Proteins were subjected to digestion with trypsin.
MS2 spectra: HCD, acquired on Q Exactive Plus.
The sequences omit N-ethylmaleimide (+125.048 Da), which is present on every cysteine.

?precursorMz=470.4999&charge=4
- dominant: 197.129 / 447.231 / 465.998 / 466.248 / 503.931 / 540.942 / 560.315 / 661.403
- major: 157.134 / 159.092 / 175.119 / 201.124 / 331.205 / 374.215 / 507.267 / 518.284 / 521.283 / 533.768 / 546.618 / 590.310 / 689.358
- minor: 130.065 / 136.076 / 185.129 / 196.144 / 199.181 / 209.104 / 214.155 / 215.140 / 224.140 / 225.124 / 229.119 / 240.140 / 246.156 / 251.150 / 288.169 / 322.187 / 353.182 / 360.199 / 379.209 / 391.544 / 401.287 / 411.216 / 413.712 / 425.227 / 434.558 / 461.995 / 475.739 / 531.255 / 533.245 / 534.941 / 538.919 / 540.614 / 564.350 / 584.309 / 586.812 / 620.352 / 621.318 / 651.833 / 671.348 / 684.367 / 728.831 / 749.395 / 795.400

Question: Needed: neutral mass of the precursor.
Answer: 1877.970 Da; that is (m/z − 1.00728) times 4.

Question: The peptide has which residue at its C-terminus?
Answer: Residue: arginine (R).

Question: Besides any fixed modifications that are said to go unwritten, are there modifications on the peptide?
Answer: No, none to report.

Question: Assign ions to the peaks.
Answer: y1 +R (175.119); y2 +A (246.156); y3 +N (360.199); y4 +S (447.231); y5 +L (560.315); y6 +E (689.358); y7^2 +H (413.712); y10^2 +LVE (584.309); y13^3 +ADR (503.931); y14^3 +Q (546.618); b13^3 (507.267); y6-H2O (671.348); b2-H2O (224.140); b2-NH3 (225.124); b3-NH3 (353.182); b9-H2O^2 (518.284); b10-H2O^2 (586.812); b11-NH3^2 (651.833); a2 (214.155); parent-H2O^4 (465.998); parent-NH3^4 (466.248); internal-LS (201.124); internal-VE (229.119)

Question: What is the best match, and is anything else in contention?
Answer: QLQADRLVEHELSNAR
Estimated probability: 99%

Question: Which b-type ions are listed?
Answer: b13.

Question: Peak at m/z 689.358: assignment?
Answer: The peak at m/z 689.358 is the ion y6, which here means the last 6 residues (ELSNAR), charge 1+.

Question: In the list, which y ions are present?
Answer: y1, y2, y3, y4, y5, y6, y7, y10, y13 and y14.

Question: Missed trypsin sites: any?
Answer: Yes; the enzyme missed 1, after R6.